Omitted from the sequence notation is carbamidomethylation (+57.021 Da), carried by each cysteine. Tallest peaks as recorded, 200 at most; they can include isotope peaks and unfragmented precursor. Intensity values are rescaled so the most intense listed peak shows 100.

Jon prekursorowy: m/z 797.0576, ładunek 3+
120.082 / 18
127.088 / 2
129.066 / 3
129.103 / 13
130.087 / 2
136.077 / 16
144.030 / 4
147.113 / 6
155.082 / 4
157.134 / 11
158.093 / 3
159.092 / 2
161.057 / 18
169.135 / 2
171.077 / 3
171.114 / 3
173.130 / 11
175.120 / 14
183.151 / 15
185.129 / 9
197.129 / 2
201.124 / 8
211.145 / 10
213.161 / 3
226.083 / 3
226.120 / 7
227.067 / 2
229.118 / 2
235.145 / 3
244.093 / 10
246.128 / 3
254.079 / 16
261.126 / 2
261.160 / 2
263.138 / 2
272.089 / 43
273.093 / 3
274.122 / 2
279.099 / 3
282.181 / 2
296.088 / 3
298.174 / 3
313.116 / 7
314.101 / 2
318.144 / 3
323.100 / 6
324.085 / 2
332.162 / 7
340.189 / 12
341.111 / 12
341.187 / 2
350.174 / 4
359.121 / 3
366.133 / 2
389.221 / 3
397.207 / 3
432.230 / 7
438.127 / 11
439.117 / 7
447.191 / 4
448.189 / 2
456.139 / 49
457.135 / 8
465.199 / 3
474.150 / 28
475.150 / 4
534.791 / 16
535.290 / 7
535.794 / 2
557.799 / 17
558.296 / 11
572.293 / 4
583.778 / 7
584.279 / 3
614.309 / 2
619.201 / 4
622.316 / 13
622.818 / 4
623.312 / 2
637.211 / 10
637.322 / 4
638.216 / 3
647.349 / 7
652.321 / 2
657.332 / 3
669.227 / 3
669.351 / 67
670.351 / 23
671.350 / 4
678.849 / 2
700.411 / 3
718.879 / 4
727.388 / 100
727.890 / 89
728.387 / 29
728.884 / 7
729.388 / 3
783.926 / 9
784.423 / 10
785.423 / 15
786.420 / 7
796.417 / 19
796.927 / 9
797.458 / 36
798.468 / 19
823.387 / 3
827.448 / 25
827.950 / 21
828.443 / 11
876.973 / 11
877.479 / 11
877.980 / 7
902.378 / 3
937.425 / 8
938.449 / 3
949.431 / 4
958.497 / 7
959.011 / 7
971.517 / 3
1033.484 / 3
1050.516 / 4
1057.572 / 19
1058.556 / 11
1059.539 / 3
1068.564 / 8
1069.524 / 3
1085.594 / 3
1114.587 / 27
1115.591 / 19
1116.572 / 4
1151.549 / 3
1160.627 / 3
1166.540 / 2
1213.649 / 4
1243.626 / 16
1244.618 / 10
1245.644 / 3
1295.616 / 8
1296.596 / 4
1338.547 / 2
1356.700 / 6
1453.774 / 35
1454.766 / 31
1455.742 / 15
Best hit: [+27.9949]-DQSDYVSIPIEGPYKPPHYR (very likely, 85%) / something unlisted (long shot, 15%)
Molecular formula: C109H157N27O34
Monoisotopic mass: 2388.1386 Da
Error: +5.2 ppm
Residues whose order the peaks leave open: P13-K15, P17-Y19
Peaks accounted for: 127.088 -> int. GP-CO, 136.077 -> Imm-Y, 144.030 -> b1, 155.082 -> int. GP, 158.093 -> y1-NH3, 173.130 -> int. SI-CO, 175.120 -> y1, 183.151 -> int. IP-CO, 201.124 -> int. SI, 211.145 -> int. IP, 235.145 -> int. YV-CO, 244.093 -> a2, 254.079 -> b2-H2O, 261.126 -> int. PY, 263.138 -> int. YV, 272.089 -> b2, 273.093 -> b2 iso1, 279.099 -> int. DY, 318.144 -> int. GPY, 332.162 -> int. YVS-H2O, 340.189 -> int. PIE, 341.111 -> b3-H2O, 350.174 -> int. YVS, 359.121 -> b3, 366.133 -> int. SDY, 389.221 -> int. PYK, 397.207 -> int. PIEG, 447.191 -> int. EGPY, 456.139 -> b4-H2O, 465.199 -> int. SDYV, 474.150 -> b4, 475.150 -> b4 iso1, 557.799 -> y9^2, 558.296 -> y9^2 iso1, 572.293 -> y4, 619.201 -> b5-H2O, 622.316 -> y10^2, 622.818 -> y10^2 iso1, 637.211 -> b5, 638.216 -> b5 iso1, 652.321 -> y5-NH3, 669.351 -> y5, 670.351 -> y5 iso1, 671.350 -> y5 iso2, 678.849 -> y11^2, 718.879 -> y12-NH3^2, 727.388 -> y12^2, 727.890 -> y12^2 iso1, 728.387 -> y12^2 iso2, 728.884 -> y12^2 iso3, 783.926 -> y13^2, 784.423 -> y13^2 iso1, 827.448 -> y14^2, 827.950 -> y14^2 iso1, 876.973 -> y15^2, 877.479 -> y15^2 iso1, 877.980 -> y15^2 iso2, 958.497 -> y16^2, 1050.516 -> y18-H2O^2, 1057.572 -> y8, 1059.539 -> y18^2, 1114.587 -> y9, 1115.591 -> y9 iso1, 1243.626 -> y10, 1356.700 -> y11, 1453.774 -> y12, 1454.766 -> y12 iso1

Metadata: The specimen is from Arabidopsis thaliana. Experimental condition: strain: Col-0; genotype: wild type; material: seedlings (cotyledons); treatment: lincomycin; time: 6 days after sowing; extract: soluble protein fraction. The protein sample was treated with trypsin for digestion. The peptides were measured on Q Exactive.